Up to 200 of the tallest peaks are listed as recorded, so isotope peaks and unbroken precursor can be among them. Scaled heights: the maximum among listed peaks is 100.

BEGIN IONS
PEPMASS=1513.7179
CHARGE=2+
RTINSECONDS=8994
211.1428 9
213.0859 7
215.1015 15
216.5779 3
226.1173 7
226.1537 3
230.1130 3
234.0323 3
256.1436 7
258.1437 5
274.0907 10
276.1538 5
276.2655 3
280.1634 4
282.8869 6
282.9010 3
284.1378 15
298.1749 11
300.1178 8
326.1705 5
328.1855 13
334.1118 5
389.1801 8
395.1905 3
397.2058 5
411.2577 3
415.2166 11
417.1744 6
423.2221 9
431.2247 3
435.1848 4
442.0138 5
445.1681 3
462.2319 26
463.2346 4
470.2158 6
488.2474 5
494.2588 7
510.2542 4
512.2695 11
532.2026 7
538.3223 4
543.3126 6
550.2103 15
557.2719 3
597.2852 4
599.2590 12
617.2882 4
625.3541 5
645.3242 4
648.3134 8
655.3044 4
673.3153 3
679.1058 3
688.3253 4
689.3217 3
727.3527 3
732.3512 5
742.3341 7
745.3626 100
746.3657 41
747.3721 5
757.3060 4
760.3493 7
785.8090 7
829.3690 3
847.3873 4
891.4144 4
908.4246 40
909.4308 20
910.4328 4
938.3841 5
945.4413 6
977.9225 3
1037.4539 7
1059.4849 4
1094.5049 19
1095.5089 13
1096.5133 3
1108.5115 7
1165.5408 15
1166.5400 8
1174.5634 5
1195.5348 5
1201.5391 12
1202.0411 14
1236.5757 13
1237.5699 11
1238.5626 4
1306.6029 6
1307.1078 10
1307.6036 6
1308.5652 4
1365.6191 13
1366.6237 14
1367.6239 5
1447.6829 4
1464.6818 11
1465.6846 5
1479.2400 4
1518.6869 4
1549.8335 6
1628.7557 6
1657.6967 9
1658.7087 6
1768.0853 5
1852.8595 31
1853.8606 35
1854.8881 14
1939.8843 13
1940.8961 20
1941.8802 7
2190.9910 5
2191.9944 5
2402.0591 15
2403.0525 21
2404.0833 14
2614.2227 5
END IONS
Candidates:
  DVISPLPDSYSPQYVEAAWYPWWEK	almost certain, 99%
PTMs: none; Chemical formula: C146H196N30O41; Theoretical neutral mass: 3025.4174 Da; Mass error: +1.3 ppm; Explained intensity: 75%; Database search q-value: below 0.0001; Species: Sparus aurata; Order taken from the database: D1-V2, P7-Y10, P12-Y14, E24-K25
Peak labels: 276.1538 [y2 +EK], 462.2319 [y3 +W], 648.3134 [y4 +W], 745.3626 [y5 +P], 908.4246 [y6 +Y], 1094.5049 [y7 +W], 1165.5408 [y8 +A], 1236.5757 [y9 +A], 1365.6191 [y10 +E], 1464.6818 [y11 +V], 1852.8595 [y14 +PQY], 1939.8843 [y15 +S], 2402.0591 [y19], 1201.5391 [y19^2], 1306.6029 [y21^2 +PL], 215.1015 [b2 +DV], 328.1855 [b3 +I], 415.2166 [b4 +S], 512.2695 [b5 +P], 625.3541 [b6 +L], 1174.5634 [b11], 258.1437 [y2-18], 727.3527 [y5-18], 397.2058 [b4-18], 494.2588 [b5-18], 211.1428 [internal-PL], 213.0859 [internal-PD], 226.1173 [internal-PQ], 256.1436 [internal-PW-28], 280.1634 [internal-ISP-18], 284.1378 [internal-PW], 298.1749 [internal-ISP], 300.1178 [internal-PDS], 326.1705 [internal-LPD], 389.1801 [internal-PQY], 411.2577 [internal-ISPL], 423.2221 [internal-PLPD], 435.1848 [internal-SYSP], 470.2158 [internal-PWW], 488.2474 [internal-PQYV], 510.2542 [internal-PLPDS], 550.2103 [internal-PDSYS], 599.2590 [internal-PWWE], 617.2882 [internal-PQYVE], 673.3153 [internal-PLPDSY], 688.3253 [internal-PQYVEA], 463.2346 [y3 iso1], 746.3657 [y5 iso1], 747.3721 [y5 iso2], 909.4308 [y6 iso1], 910.4328 [y6 iso2], 1095.5089 [y7 iso1], 1096.5133 [y7 iso2], 1166.5400 [y8 iso1], 1202.0411 [y19^2 iso1], 1237.5699 [y9 iso1], 1238.5626 [y9 iso2], 1307.1078 [y21^2 iso1], 1307.6036 [y21^2 iso2], 1366.6237 [y10 iso1], 1367.6239 [y10 iso2], 1465.6846 [y11 iso1], 1853.8606 [y14 iso1], 1940.8961 [y15 iso1], 2403.0525 [y19 iso1]

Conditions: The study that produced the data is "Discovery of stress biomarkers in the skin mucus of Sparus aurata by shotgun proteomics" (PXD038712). Taxon: Sparus aurata. Skin mucus diluted, solubilised with DTT/EDTA buffer, cleaned up with a 2D clean-up kit, SP3 preparation, trypsin/LysC digestion; nanoLC C18 (50 cm) on Q Exactive, positive DDA top-10 HCD. Sample details: material: skin mucus; treatment: hypoxia. Protease used: trypsin. Analysis was carried out on Q Exactive.